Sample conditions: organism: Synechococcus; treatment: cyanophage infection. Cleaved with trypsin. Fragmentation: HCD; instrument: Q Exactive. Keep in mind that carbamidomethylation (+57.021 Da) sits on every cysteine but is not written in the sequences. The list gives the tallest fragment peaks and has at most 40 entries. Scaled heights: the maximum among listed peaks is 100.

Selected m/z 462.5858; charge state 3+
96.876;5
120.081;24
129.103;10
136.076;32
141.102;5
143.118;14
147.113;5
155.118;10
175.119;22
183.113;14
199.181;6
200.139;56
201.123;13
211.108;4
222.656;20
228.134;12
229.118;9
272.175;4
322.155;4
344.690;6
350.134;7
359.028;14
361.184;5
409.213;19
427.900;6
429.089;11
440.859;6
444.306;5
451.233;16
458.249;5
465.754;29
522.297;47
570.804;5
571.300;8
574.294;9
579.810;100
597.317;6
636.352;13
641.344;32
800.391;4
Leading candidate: NLDLLEEDLRR (99%)
Chemical formula: C58H100N18O21 | Monoisotopic mass: 1384.7310 Da | Precursor mass error: +3.3 ppm | Intensity explained: 61% | Bond coverage: 8 of 10 | Residues whose order the peaks leave open: E7-D8, L9-R10
Interpreted peaks: 579.810 [y9^2], 200.139 [a2], 522.297 [y8^2], 465.754 [y7^2], 175.119 [y1], 222.656 [y3^2], 409.213 [y6^2], 201.123 [int LD-CO], 636.352 [y10^2], 228.134 [b2], 229.118 [int LD], 571.300 [y9-NH3^2], 344.690 [y5^2], 597.317 [b10-H2O^2], 570.804 [y9-H2O^2], 444.306 [y3], 800.391 [y6-NH3], 211.108 [b2-NH3]